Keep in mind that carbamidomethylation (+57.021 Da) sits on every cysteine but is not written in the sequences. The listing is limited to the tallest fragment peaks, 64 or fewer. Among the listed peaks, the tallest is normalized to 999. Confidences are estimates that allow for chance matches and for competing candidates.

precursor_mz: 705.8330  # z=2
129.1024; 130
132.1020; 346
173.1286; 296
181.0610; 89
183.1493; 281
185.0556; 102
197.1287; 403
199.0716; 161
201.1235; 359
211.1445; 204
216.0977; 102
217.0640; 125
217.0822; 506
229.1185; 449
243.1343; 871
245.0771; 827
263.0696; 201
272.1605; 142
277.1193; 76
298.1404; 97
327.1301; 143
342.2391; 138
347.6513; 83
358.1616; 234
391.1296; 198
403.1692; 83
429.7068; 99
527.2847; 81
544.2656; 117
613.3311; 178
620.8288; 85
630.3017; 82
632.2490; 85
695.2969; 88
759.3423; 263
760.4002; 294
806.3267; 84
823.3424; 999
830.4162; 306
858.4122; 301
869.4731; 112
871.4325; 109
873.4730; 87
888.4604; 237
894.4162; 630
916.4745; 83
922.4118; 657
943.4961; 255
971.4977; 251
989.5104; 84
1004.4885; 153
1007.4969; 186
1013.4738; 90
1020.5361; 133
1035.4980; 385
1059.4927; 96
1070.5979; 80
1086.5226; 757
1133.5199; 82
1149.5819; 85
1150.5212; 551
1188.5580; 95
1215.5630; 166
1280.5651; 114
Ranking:
* M(ox)DQFREVLDEL (99%)
Modified residues: oxidation on M1; Precursor mass error: +1.3 ppm; Matched intensity: 51%; Cleavages seen: 9 of 10; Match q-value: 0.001; Protein match: Enoyl-CoA hydratase, mitochondrial (ech-5, O45106); Location: 61-71; Species: Caenorhabditis elegans
Peak labels:
ion	m/z
b6	823.34
y2-H2O	243.13
b9-CH4SO	1086.52
b7	922.41
a7	894.42
b9	1150.52
b8	1035.50
y1	132.10
b7-CH4SO	858.41
b6-CH4SO	759.34
b8-CH4SO	971.50
y3-H2O	358.16
b2	263.07
b3	391.13
a8	1007.50
b10-CH4SO	1215.56
b2-CH4SO	199.07
b3-CH4SO	327.13
y8	1020.54
y7	873.47
b6-H2O(2+)	403.17
b5(2+)	347.65
b5-CH4SO	630.30

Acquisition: The sample is from Caenorhabditis elegans. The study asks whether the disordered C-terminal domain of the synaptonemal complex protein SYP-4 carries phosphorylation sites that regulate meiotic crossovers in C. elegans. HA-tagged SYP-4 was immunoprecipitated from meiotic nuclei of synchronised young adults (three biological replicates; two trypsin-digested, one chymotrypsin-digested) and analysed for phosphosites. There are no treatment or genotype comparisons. Conditions of this sample: strain: syp-4::ha(ie29); gfp::cosa-1(meIs8); genotype: HA-tagged SYP-4, GFP-tagged COSA-1; material: meiotic nuclei from germline; time: young adult (48 hours after L1); medium: peptone-enriched nematode growth medium with E. coli OP50; treatment: bait: anti-HA antibody (SYP-4::HA); extract: anti-HA immunoprecipitation, in-gel digestion. The sample was digested using chymotrypsin.